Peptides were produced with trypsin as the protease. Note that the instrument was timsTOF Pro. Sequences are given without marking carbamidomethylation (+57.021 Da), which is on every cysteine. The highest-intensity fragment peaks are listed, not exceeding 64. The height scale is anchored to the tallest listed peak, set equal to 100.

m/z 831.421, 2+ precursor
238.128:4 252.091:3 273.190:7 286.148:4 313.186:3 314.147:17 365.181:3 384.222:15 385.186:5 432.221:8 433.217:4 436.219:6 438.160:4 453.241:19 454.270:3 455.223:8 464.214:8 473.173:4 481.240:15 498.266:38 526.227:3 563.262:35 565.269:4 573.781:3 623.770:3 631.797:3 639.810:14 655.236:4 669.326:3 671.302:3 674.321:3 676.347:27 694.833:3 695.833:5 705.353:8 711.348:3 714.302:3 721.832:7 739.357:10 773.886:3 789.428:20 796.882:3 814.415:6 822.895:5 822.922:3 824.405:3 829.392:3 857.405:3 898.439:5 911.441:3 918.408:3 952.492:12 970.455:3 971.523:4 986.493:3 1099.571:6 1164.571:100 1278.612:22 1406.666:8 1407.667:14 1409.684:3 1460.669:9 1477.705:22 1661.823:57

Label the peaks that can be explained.
  432.221 y3 +QER
  563.262 y4 +M
  676.347 y5 +I
  789.428 y6 +L
  952.492 y7 +Y
  1164.571 y9 +PD
  1278.612 y10 +N
  639.810 y10^2+
  1406.666 y11 +Q
  1477.705 y12 +A
  739.357 y12^2+
  384.222 b4
  498.266 b5 +N
  986.493 b9
  1099.571 b10 +I
  286.148 y2-H2O
  573.781 y9-H2O^2+
  694.833 y11-H2O^2+
  1460.669 y12-NH3
  481.240 b5-NH3
  1661.823 parent
  313.186 internal IAQ
  314.147 internal AQN

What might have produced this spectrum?
AIAQNPDYLIMQER
Probability: 99%

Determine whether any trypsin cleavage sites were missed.
Missed cleavages: none.

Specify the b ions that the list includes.
b4, b5, b9 and b10.

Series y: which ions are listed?
y3, y4, y5, y6, y7, y9, y10, y11 and y12.

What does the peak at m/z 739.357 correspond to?
The annotation at m/z 739.357 is y12^2+, which stands for the last 12 residues (AQNPDYLIMQER), charge 2+.